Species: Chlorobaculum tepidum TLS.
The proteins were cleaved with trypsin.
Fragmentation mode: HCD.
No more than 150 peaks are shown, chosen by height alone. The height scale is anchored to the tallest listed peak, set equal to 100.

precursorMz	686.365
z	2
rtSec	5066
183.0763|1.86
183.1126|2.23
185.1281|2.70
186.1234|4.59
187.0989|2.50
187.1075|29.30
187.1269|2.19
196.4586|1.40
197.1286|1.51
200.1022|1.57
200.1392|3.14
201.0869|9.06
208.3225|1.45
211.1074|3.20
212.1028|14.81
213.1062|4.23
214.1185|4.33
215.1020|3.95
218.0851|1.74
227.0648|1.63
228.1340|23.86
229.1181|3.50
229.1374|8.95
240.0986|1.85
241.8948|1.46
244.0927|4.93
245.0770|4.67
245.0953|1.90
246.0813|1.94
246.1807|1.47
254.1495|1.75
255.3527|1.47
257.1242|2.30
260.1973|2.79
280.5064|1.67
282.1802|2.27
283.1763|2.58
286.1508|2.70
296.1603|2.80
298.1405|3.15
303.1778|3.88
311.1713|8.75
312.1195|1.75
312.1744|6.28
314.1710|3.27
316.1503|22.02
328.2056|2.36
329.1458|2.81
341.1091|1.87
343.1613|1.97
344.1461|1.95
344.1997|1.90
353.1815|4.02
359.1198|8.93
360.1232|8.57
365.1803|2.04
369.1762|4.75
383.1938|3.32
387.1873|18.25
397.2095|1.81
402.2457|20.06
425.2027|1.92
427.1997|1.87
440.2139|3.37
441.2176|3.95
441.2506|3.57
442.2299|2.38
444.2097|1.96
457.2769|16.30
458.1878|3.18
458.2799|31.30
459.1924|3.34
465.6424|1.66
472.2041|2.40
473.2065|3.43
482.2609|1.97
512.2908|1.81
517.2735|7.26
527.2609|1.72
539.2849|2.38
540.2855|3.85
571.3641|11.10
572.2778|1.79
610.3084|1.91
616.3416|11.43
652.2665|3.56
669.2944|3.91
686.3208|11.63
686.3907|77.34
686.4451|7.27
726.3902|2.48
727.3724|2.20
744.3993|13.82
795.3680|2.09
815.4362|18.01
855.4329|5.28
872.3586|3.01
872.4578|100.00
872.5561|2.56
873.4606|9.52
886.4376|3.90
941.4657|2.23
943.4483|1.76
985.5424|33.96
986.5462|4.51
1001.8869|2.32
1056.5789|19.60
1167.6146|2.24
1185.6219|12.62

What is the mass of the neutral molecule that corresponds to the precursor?
Neutral mass: 1370.715 Da; formula: (m/z − 1.00728) × 2.

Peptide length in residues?
Residues: 13.

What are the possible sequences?
1) SVEALGAQVDVQR, 99%

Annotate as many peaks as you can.
183.08 -> internal-EA-H2O; 185.13 -> internal-AL; 187.11 -> b2; 200.10 -> internal-AQ; 200.14 -> internal-QV-CO; 201.09 -> internal-EA; 211.11 -> internal-VE-H2O; 215.10 -> internal-VD; 228.13 -> internal-QV; 229.12 -> internal-VE; 229.14 -> internal-QV isotope; 257.12 -> internal-GAQ; 286.15 -> y2-NH3; 296.16 -> internal-EAL-H2O; 298.14 -> b3-H2O; 303.18 -> y2; 314.17 -> internal-EAL; 316.15 -> b3; 343.16 -> internal-QVD; 369.18 -> b4-H2O; 387.19 -> b4; 402.25 -> y3; 442.23 -> internal-QVDV; 482.26 -> b5-H2O; 517.27 -> y4; 539.28 -> b6-H2O; 616.34 -> y5; 726.39 -> y6-H2O; 727.37 -> y6-NH3; 744.40 -> y6; 815.44 -> y7; 855.43 -> y8-NH3; 872.46 -> y8; 873.46 -> y8 isotope; 985.54 -> y9; 986.55 -> y9 isotope; 1056.58 -> y10; 1167.61 -> y11-H2O; 1185.62 -> y11

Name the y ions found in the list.
y2, y3, y4, y5, y6, y7, y8, y9, y10 and y11.